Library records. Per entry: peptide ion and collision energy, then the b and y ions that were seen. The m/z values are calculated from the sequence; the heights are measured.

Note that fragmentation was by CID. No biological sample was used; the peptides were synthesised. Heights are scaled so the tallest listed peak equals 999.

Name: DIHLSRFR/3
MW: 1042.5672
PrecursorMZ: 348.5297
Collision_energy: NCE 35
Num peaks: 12
175.119 48 y1
183.592 48 b3^2
229.118 63 b2
283.650 190 b5^2
322.187 301 y2
339.706 539 y5^2
361.701 32 b6^2
366.177 95 b3
408.235 999 y6^2
435.235 32 b7^2
464.777 32 y7^2
565.320 32 y4

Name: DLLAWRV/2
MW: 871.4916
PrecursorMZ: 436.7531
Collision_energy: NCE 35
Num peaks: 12
229.118 529 b2
274.187 70 y2
322.698 170 y5^2
342.202 480 b3
378.214 150 b6^2
379.240 60 y6^2
413.239 350 b4
460.267 559 y3
531.304 999 y4
599.319 40 b5
644.388 799 y5
755.420 110 b6

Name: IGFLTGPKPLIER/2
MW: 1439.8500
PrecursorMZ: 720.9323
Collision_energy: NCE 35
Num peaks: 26
304.162 27 y2
318.181 135 b3
417.246 27 y3
426.769 13 y7^2
431.265 27 b4
455.279 54 y8^2
456.271 27 b9^2
505.803 351 y9^2
530.330 13 y4
532.313 27 b5
562.345 324 y10^2
589.334 67 b6
627.382 419 y5
635.880 310 y11^2
664.390 364 y12^2
686.387 27 b7
755.477 40 y6
814.482 81 b8
852.530 607 y7
909.552 999 y8
911.535 40 b9
1010.599 702 y9
1024.619 27 b10
1123.683 67 y10
1137.703 54 b11
1266.746 149 b12

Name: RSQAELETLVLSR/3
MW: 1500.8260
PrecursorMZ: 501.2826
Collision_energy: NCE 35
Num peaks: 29
175.119 60 y1
244.140 20 b2
262.151 360 y2
286.643 30 b5^2
294.197 30 y5^2
343.185 50 b6^2
344.721 60 y6^2
372.199 20 b3
375.235 480 y3
407.706 150 b7^2
409.243 30 y7^2
443.236 40 b4
458.230 230 b8^2
465.785 30 y8^2
474.303 819 y4
514.772 310 b9^2
564.306 929 b10^2
565.824 110 y10^2
572.279 160 b5
587.388 100 y5
620.848 999 b11^2
629.854 20 y11^2
664.364 390 b12^2
685.363 90 b6
688.435 110 y6
814.405 60 b7
817.478 30 y7
915.453 70 b8
1028.537 30 b9

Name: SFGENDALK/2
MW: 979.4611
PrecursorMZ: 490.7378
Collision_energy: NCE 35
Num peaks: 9
235.108 210 b2
292.129 20 b3
331.234 10 y3
421.172 20 b4
447.222 70 y8^2
560.304 60 y5
689.346 40 y6
746.368 999 y7
834.363 20 b8

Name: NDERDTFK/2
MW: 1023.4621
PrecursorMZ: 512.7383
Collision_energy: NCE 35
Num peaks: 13
147.113 20 y1
230.077 20 b2
294.181 30 y2
333.682 20 y5^2
359.120 20 b3
395.229 260 y3
398.203 999 y6^2
455.717 60 y7^2
630.248 290 b5
666.357 50 y5
731.295 60 b6
795.400 30 y6
878.364 170 b7

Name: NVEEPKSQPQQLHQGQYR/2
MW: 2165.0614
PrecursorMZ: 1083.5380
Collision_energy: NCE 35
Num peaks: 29
472.204 10 b4
523.262 80 y4
627.821 30 y10^2
633.310 10 b11^2
651.321 110 y5
735.366 30 y12^2
784.384 40 b7
788.380 230 y6
799.413 30 y13^2
847.940 999 y14^2
901.464 110 y7
912.442 230 b8
976.982 90 y16^2
996.482 10 b17^2
1026.516 50 y17^2
1029.522 70 y8
1137.553 10 b10
1157.581 20 y9
1254.634 779 y10
1265.612 30 b11
1378.696 40 b12
1382.692 110 y11
1469.724 240 y12
1515.755 60 b13
1597.819 20 y13
1643.814 40 b14
1694.872 100 y14
1828.894 10 b16
1991.957 20 b17

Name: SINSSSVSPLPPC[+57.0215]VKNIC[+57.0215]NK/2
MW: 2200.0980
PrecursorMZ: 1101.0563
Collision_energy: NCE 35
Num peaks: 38
402.198 20 b4
421.186 40 y3
489.230 10 b5
534.270 40 y4
615.310 60 y10^2
648.313 60 y5
675.331 10 b7
720.379 20 y12^2
762.363 30 b8
763.895 70 y13^2
776.408 90 y6
777.403 10 b15^2
813.429 30 y14^2
856.945 80 y15^2
859.416 50 b9
875.477 60 y7
890.967 20 b17^2
900.461 60 y16^2
943.977 60 y17^2
970.982 30 b18^2
972.500 80 b10
1000.998 120 y18^2
1028.004 30 b19^2
1035.507 60 y8
1057.540 80 y19^2
1069.552 120 b11
1132.560 60 y9
1166.605 20 b12
1229.613 999 y10
1342.697 30 y11
1425.704 40 b14
1439.750 400 y12
1526.782 310 y13
1553.799 10 b15
1625.850 20 y14
1667.842 30 b16
1712.882 20 y15
1780.926 90 b17

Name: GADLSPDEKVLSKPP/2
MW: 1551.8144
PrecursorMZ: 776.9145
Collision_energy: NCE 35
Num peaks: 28
244.093 10 b3
341.218 30 y3
357.177 30 b4
428.250 20 y4
444.209 110 b5
457.217 20 b9^2
541.334 60 y5
555.314 30 y10^2
563.293 20 b11^2
598.830 80 y11^2
606.809 30 b12^2
640.403 60 y6
655.372 150 y12^2
656.289 40 b7
670.856 70 b13^2
712.885 230 y13^2
719.383 529 b14^2
748.404 60 y14^2
768.498 200 y7
785.331 20 b8
897.540 190 y8
913.426 10 b9
1012.567 80 y9
1109.620 210 y10
1125.579 130 b11
1196.652 60 y11
1212.611 130 b12
1340.706 999 b13

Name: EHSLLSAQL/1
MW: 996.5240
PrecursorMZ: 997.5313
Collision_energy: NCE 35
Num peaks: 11
354.141 30 b3
418.230 20 y4
467.225 60 b4
531.314 50 y5
580.309 440 b5
644.398 80 y6
667.341 210 b6
731.430 110 y7
738.378 500 b7
866.437 999 b8
868.489 60 y8

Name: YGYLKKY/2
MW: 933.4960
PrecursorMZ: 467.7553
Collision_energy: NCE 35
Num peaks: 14
182.081 320 y1
221.092 270 b2
310.176 350 y2
357.713 539 y5^2
377.218 160 b6^2
384.155 450 b3
386.224 769 y6^2
438.271 300 y3
497.239 150 b4
551.355 470 y4
625.334 100 b5
714.419 450 y5
753.429 420 b6
771.440 999 y6

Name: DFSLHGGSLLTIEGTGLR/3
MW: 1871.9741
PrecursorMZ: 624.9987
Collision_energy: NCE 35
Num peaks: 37
288.203 59 y2
300.642 12 b5^2
329.153 12 b6^2
345.224 178 y3
373.214 71 y7^2
401.180 36 b8^2
423.738 71 y8^2
446.272 131 y4
457.722 36 b9^2
463.219 12 b4
480.280 59 y9^2
503.294 738 y5
514.264 131 b10^2
536.822 24 y10^2
564.788 345 b11^2
580.338 107 y11^2
600.278 59 b5
608.848 166 y12^2
632.336 571 y6
637.359 24 y13^2
657.299 24 b6
685.851 999 b13^2
705.889 59 y14^2
714.321 202 b7
745.420 166 y7
762.431 71 y15^2
764.886 274 b15^2
793.396 59 b16^2
801.353 12 b8
805.947 48 y16^2
846.468 143 y8
849.938 48 b17^2
879.481 12 y17^2
914.437 83 b9
1027.521 131 b10
1128.568 83 b11
1241.652 12 b12